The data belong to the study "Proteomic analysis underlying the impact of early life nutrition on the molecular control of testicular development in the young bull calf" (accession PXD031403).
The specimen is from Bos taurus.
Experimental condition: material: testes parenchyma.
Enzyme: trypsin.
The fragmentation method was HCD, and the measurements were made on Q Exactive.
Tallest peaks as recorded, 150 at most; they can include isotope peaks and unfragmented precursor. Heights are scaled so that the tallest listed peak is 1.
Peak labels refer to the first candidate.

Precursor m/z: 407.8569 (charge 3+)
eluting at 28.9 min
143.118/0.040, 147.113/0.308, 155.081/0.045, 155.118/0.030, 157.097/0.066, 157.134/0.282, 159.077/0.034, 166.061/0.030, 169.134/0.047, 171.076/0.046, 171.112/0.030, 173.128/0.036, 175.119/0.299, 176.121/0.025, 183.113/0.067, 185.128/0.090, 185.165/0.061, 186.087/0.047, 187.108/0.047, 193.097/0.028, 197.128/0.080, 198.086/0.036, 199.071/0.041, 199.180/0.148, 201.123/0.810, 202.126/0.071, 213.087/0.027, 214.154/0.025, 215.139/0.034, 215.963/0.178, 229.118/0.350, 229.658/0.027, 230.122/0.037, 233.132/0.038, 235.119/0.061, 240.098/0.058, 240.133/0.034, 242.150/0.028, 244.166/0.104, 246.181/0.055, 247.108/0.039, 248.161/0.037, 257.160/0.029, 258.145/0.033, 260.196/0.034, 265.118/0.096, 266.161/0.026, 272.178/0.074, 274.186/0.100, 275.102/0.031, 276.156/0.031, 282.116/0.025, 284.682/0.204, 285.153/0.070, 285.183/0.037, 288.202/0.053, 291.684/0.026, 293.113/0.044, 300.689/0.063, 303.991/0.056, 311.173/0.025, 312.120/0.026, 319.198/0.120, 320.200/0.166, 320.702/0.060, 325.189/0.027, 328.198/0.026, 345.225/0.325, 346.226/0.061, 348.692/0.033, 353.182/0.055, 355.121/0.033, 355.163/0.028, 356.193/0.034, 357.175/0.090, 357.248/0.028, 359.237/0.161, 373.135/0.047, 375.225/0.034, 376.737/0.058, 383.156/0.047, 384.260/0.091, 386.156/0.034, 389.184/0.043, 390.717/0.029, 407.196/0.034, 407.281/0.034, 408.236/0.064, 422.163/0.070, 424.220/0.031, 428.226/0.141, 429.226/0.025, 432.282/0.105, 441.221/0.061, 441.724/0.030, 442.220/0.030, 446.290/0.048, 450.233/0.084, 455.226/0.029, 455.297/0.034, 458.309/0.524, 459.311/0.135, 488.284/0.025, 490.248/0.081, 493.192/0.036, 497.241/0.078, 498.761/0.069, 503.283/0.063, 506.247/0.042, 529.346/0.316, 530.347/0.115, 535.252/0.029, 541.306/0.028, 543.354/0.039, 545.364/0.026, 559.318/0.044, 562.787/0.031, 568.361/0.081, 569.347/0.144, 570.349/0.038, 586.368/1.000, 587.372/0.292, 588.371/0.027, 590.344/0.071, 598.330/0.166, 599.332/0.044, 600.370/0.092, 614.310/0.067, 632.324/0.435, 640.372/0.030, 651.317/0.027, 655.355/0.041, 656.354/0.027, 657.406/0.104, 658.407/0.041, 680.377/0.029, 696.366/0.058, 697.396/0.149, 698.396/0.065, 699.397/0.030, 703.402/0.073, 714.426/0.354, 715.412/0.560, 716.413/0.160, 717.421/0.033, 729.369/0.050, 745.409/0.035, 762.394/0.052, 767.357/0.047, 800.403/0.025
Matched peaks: 147.11 [y1 +K]; 428.23 [y4 +SGH]; 541.31 [y5 +L]; 598.33 [y6 +G]; 729.37 [y7 +M]; 800.40 [y8 +A]; 293.11 [b2 +YE]; 493.19 [b4 +EA]; 266.16 [y2-H2O]; 275.10 [b2-H2O]; 265.12 [a2]; 429.23 [y4 isotope]; 599.33 [y6 isotope]
Matches:
1. YEEAMGLSGHK, good
Theoretical neutral mass: 1220.5496 Da; Precursor error: -0.6 ppm; Backbone bonds with an ion: 7 of 10; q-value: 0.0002; Taxon: Bos taurus
Further peaks fit a co-eluting peptide: VGQAVALR (2+), giving 157.10 [b2]; 175.12 [y1]; 288.20 [y2]; 356.19 [b4]; 359.24 [y3]; 458.31 [y4]; 529.35 [y5]; 657.41 [y6]; 714.43 [y7]